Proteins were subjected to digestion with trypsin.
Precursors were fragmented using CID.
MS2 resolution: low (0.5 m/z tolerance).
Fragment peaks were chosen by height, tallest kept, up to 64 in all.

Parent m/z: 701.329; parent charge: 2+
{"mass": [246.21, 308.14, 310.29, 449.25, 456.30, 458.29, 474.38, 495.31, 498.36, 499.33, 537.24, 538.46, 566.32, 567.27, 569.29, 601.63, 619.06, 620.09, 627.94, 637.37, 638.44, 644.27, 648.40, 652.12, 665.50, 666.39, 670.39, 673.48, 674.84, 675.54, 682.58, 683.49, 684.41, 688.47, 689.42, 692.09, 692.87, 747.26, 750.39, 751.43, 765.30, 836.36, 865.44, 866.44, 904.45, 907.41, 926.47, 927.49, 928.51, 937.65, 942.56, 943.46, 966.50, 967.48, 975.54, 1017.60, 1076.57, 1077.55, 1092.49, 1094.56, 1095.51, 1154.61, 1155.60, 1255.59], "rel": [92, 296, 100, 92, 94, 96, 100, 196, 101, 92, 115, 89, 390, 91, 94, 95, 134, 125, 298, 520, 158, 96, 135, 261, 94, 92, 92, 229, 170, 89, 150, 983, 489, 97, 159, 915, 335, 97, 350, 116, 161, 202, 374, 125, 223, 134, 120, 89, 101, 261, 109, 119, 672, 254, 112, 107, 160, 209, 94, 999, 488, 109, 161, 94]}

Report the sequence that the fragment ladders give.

The precursor at m/z 701.329 with charge 2+ has a neutral mass of 1400.643 Da.

y ladder from the C-terminus, baseline water + proton = 19.018:
y2 310.29: +291.27 = a gap consistent with C(+57.02) + M, or K/Q + Y
y4 495.31: +185.02 = a gap consistent with A + N, or G + K/Q
y5 566.32: +71.01 = A
y6 637.37: +71.05 = A
y7 750.39: +113.02 = L/I
y8 865.44: +115.05 = D
y9 966.50: +101.06 = T
y10 1094.56: +128.06 = K/Q
Beyond the last y ion, up to the whole peptide (MH+): 307.09 = a gap consistent with C(+57.02) + F, or C(+57.02) + M(+15.99)

b fragments, read from the N-terminus, starting with one proton (1.007):
b2 308.14: +307.13 = a gap consistent with C(+57.02) + F, or C(+57.02) + M(+15.99)
b4 537.24: +229.10 = a gap consistent with D + N, or K/Q + T
b5 652.12: +114.88 = D
b6 765.30: +113.18 = L/I
b7 836.36: +71.06 = A
b8 907.41: +71.05 = A
b10 1092.49: +185.08 = a gap consistent with A + N, or G + K/Q
b11 1255.59: +163.10 = Y
Last b ion to whole peptide (MH+, less water): 128.05 = K/Q

That gives [gap 307.13](K/Q)TDLAA[gap 185.08]Y(K/Q); these steps do not settle the rest. Leu and Ile weigh the same, so both are written L.

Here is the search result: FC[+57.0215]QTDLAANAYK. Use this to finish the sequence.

- FC[+57.0215]: calculated 307.099, observed 307.13
- NA: calculated 185.080, observed 185.08
Total: 1400.639 Da calculated, 1400.643 Da from the precursor.

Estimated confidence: 99%
Interpreted peaks:
ion	m/z
b2	308.14
y2	310.29
y4	495.31
b4	537.24
y5	566.32
y5 isotope	567.27
y11^2	627.94
y6	637.37
y6 isotope	638.44
b5	652.12
parent-H2O^2	692.09
b6-H2O	747.26
y7	750.39
y7 isotope	751.43
b6	765.30
b7	836.36
y8	865.44
y8 isotope	866.44
b8	907.41
y9	966.50
y9 isotope	967.48
y10-H2O	1076.57
y10-NH3	1077.55
b10	1092.49
y10	1094.56
y10 isotope	1095.51
b11	1255.59